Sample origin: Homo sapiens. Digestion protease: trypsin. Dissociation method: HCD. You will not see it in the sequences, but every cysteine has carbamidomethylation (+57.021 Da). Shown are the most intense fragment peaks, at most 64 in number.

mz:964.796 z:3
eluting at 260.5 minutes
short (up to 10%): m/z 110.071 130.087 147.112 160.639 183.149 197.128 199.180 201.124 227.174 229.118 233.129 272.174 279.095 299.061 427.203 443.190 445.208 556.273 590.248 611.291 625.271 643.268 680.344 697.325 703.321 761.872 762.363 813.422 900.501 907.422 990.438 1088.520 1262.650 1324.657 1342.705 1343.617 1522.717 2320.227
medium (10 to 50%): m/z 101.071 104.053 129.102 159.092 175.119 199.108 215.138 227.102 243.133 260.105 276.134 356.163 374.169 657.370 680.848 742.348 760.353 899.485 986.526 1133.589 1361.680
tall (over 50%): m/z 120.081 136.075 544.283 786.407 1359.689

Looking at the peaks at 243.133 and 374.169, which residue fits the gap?
The peaks are 131.036 apart, matching methionine (M) with residue mass 131.040.

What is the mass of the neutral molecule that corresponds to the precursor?
2891.366 Da [(m/z − 1.00728) × 3].

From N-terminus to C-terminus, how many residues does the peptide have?
The peptide is 25 residues long.

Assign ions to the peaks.
  175.119 y1
  544.283 y5
  657.370 y6
  786.407 y7
  899.485 y8
  986.526 y9
  1133.589 y10
  1262.650 y11
  1359.689 y12
  680.344 y12++
  761.872 y13++
  243.133 b2
  374.169 b3
  445.208 b4
  760.353 b7
  907.422 b8
  356.163 b3-H2O
  427.203 b4-H2O
  643.268 b6-H2O
  742.348 b7-H2O
  215.138 a2
  199.108 PE-CO internal
  201.124 SI internal
  227.102 PE internal
  229.118 EV internal
  276.134 FQ internal
  101.071 imm(Q)
  104.053 imm(M)
  120.081 imm(F)
  136.075 imm(Y)

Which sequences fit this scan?
EIMASEVFTSFQYPEFSIELPNTGR
Reliability: 99%

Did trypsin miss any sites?
No, none.

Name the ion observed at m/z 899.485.
m/z 899.485 is identified as y8, representing the last 8 residues (IELPNTGR), charge 1+.